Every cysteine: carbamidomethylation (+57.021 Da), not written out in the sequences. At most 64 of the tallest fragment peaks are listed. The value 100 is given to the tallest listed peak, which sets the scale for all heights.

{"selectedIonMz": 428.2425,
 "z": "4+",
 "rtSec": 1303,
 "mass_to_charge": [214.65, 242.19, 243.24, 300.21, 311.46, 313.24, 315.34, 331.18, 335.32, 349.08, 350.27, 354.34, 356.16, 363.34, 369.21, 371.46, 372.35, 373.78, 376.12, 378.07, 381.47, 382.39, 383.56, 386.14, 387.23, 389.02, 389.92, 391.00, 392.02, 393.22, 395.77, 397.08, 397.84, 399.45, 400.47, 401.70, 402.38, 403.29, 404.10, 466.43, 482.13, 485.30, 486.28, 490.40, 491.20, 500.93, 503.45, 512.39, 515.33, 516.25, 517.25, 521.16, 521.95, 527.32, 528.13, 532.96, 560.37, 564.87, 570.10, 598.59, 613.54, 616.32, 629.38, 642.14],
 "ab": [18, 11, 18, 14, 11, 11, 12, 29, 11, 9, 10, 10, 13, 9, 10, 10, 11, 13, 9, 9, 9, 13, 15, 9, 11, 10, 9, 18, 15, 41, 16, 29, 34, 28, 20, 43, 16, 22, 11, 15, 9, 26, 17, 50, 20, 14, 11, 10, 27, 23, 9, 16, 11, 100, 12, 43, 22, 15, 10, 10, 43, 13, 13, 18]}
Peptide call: IQKDPSTKPVTSPPSK [99%]
Monoisotopic mass: 1708.9359 Da | Error: +2.9 ppm | Matched intensity: 24% | Cleavages seen: 8 of 15 | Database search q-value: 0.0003 | Protein: Inactive tyrosine-protein kinase PEAK1 (Peak1, Q69Z38) | Location: 841-856 | Organism: Mus musculus | Observed mass: 1708.941 Da | Residues the ladder does not order: K3-D4, S6-V10, P14-K16
Assigned peaks: 331.18 y3 | 515.33 y5 | 616.32 y6 | 564.87 y11++ | 613.54 y12++ | 490.40 y14+++ | 532.96 y15+++ | 242.19 b2 | 485.30 b4 | 598.59 b11++ | 642.14 b12++

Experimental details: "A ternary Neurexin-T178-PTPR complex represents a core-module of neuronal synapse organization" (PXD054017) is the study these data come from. The study covers Mus musculus and Rattus norvegicus. Experimental condition: material: brain membrane fraction; treatment: affinity purification with anti-CAC1E; method: Orbitrap Elite, CID top10. Peptides were generated by digestion with trypsin. The data were collected using CID fragmentation. Fragment m/z values are accurate only to about 0.5.